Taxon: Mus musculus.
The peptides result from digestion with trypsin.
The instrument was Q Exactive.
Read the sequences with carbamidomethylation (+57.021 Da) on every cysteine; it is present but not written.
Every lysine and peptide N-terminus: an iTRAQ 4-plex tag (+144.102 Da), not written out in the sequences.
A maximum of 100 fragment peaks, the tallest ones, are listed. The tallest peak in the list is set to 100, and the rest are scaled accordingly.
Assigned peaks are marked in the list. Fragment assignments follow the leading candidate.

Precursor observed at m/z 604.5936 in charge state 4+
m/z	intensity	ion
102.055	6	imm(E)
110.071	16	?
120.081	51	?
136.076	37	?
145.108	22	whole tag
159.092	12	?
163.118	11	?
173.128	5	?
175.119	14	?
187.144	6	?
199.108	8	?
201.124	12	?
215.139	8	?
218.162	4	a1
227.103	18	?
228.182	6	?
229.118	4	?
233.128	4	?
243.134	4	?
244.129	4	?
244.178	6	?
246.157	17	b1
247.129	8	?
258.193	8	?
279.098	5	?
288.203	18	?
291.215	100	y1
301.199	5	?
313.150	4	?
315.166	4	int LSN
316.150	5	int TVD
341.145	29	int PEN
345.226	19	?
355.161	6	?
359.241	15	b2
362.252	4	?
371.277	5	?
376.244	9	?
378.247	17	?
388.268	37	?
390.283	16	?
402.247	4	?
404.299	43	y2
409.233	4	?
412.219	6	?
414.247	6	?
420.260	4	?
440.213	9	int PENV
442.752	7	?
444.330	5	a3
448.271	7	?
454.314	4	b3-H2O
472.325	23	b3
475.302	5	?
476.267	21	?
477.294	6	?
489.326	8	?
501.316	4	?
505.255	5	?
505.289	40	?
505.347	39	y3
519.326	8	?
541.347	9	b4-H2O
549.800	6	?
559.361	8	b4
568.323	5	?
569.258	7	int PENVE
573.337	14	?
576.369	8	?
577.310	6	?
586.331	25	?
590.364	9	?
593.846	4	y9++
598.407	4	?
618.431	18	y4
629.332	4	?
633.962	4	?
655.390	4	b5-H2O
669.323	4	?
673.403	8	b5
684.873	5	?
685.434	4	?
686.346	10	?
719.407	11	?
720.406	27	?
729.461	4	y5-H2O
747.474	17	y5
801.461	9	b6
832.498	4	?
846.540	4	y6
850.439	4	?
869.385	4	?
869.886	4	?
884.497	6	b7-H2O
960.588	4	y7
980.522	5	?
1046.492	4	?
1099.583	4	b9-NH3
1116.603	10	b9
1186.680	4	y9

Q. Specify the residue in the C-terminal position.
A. The residue is lysine (K).

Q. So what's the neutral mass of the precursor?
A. 2414.345 Da, i.e. (m/z − 1.00728) × 4.

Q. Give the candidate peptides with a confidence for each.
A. TILSNQTVDIPENVEITLK
Confidence: almost certain

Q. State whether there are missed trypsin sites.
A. No site was missed.